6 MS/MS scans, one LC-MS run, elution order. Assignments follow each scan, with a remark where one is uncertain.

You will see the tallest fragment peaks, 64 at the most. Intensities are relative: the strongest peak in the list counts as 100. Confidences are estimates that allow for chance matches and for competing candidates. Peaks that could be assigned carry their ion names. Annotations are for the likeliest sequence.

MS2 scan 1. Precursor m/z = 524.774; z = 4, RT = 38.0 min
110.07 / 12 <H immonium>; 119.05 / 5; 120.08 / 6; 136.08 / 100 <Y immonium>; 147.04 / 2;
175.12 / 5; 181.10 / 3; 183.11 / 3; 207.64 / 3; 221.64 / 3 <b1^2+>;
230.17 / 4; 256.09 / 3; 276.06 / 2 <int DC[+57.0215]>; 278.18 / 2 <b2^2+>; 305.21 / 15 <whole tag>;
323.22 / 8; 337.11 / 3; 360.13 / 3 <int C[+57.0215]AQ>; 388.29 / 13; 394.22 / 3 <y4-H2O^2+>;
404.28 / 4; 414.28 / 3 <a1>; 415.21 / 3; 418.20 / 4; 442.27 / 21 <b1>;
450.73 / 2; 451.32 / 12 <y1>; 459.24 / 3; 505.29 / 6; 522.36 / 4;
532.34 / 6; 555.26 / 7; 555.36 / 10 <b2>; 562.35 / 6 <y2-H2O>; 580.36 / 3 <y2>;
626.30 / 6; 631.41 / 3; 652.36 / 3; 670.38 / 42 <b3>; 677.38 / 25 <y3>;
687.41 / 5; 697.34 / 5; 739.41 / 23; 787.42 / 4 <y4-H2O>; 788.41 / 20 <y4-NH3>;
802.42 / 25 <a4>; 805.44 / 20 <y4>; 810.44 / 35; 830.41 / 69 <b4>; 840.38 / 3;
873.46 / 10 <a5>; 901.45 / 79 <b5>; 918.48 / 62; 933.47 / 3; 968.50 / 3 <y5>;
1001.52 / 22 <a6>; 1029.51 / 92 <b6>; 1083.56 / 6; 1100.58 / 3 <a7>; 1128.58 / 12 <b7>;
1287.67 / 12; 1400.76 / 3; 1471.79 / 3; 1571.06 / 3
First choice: [+304.2071]-HIDC[+57.0215]AQVYQN[-17.0265]EK[+304.2071] [medium, 65%] or [+304.2071]-HIDC[+57.0215]AQVYQ[-17.0265]NEK[+304.2071] [very low, 5%] or something else [very low, 30%]

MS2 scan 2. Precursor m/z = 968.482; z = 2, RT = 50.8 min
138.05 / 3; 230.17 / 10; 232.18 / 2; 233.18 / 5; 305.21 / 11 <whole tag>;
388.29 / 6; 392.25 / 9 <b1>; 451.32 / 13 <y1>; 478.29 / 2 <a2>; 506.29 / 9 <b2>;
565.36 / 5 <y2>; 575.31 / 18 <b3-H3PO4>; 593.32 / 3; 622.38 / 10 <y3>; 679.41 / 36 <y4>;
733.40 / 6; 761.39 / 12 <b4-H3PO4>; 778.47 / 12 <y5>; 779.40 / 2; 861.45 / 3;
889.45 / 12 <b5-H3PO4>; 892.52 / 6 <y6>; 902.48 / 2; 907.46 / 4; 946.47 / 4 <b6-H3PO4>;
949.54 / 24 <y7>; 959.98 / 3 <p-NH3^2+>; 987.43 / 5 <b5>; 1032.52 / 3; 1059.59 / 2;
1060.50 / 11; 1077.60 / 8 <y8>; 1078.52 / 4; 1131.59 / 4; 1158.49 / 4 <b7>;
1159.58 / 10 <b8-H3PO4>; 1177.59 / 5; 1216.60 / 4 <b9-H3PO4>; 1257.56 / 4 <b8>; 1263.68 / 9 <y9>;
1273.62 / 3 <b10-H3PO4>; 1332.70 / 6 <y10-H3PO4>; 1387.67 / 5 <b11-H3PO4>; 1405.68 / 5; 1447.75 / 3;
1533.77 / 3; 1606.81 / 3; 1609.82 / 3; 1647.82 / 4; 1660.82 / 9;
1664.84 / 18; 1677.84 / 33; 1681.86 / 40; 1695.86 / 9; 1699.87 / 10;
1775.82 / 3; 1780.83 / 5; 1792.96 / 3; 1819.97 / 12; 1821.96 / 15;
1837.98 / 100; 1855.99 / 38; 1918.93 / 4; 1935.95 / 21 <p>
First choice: [+304.2071]-SNS[+79.9663]WQGNVGGNK[+304.2071] [high, 99%]
Theoretical neutral mass: 1934.9497 Da | Matched intensity: 40%

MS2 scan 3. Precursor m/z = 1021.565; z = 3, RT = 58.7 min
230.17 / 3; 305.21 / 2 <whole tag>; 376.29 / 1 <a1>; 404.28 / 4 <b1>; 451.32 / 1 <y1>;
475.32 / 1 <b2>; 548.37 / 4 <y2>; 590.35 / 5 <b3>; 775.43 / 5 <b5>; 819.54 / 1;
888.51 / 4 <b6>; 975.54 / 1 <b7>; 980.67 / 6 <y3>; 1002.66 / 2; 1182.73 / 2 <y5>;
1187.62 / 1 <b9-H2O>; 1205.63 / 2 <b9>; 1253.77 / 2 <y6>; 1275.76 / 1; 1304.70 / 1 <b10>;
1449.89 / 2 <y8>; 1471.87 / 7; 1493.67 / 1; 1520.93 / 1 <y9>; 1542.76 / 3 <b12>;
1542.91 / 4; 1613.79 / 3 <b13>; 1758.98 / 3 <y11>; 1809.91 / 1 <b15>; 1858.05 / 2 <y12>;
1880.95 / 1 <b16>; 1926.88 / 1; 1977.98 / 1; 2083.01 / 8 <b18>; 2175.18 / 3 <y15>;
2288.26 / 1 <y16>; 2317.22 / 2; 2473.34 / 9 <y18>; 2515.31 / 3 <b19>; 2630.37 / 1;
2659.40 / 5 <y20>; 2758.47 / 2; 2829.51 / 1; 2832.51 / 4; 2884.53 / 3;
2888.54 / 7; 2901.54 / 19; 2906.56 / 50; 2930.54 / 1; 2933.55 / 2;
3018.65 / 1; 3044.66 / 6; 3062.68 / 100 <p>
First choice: [+304.2071]-VADGQISTEVSEAPVASDK[+304.2071]PK[+304.2071] plus a sodium ion in place of a proton (+21.982 Da), site not determined [fairly high, 90%]

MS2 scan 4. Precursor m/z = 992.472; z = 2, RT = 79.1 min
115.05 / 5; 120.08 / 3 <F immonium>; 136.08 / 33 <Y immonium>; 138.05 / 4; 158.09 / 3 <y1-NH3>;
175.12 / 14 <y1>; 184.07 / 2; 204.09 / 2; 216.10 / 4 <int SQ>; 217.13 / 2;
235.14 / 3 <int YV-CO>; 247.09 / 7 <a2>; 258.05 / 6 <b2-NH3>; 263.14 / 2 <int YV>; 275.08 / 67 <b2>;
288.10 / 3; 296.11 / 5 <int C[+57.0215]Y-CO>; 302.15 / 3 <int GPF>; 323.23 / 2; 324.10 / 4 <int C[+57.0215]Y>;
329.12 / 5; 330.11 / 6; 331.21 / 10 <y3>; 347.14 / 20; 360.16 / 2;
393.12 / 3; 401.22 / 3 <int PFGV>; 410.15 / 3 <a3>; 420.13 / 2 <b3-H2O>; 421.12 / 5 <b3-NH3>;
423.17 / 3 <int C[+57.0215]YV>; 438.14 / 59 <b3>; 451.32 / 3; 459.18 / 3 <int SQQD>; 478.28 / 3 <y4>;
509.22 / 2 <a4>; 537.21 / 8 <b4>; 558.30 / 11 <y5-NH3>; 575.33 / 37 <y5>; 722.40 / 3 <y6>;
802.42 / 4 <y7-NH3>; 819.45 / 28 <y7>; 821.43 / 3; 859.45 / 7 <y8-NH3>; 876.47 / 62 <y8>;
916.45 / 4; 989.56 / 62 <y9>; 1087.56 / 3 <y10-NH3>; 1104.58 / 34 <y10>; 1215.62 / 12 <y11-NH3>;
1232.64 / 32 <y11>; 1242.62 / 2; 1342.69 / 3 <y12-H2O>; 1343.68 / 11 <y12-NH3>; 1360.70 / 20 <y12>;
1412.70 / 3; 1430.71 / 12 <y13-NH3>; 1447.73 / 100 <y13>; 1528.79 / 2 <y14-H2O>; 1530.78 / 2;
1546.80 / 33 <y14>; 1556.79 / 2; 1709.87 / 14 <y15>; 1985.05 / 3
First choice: NC[+57.0215]YVSQQDLGPFPFGVR [high, 99%]
Theoretical neutral mass: 1982.9309 Da | Matched intensity: 91%

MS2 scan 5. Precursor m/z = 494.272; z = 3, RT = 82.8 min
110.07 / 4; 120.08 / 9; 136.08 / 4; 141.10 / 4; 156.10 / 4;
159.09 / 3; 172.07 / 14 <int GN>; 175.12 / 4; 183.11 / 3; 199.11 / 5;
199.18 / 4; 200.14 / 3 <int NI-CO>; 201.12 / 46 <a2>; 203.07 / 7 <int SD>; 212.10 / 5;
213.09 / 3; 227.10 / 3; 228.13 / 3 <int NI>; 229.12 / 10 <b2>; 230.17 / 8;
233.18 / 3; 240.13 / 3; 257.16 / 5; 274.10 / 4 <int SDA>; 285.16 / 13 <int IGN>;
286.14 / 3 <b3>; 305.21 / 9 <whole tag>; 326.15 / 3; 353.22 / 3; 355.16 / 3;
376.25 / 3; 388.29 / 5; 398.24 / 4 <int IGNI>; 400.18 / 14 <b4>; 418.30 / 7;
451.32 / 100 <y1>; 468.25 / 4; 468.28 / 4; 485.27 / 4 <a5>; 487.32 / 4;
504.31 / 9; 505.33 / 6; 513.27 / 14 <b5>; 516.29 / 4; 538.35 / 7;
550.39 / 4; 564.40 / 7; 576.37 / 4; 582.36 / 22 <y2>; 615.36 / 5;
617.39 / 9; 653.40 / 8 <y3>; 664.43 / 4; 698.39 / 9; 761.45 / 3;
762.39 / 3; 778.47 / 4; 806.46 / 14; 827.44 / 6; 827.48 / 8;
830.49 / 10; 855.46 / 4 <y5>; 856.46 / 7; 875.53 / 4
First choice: DIGNIISDAMK[+304.2071] [high, 99%]
Theoretical neutral mass: 1479.7928 Da | Matched intensity: 54%

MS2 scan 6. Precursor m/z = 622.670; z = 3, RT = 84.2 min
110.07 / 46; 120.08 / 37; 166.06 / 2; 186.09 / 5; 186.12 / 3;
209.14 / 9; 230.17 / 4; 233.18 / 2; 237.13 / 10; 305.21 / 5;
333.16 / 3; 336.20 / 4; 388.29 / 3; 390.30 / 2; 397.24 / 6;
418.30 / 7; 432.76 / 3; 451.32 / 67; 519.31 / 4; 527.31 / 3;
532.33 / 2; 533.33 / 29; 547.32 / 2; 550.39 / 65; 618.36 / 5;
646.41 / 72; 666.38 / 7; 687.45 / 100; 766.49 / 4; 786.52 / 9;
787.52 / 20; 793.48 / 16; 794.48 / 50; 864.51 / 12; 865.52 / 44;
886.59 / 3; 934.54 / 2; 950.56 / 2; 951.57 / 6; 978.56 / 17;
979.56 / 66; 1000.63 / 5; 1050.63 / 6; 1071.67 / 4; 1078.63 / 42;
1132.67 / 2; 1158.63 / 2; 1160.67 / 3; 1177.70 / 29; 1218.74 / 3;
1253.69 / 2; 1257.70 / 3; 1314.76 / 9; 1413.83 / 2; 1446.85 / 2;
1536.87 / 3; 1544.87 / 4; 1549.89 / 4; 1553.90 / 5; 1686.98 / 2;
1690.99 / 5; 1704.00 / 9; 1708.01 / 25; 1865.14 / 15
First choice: unassigned

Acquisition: The sample comes from Rattus norvegicus. Conditions of this sample: material: hippocampus; time: young adult (8 weeks old at start); tmt mix: ethanol gavage and water gavage rats; fraction: 21. Enzyme: trypsin. Run on Q Exactive HF.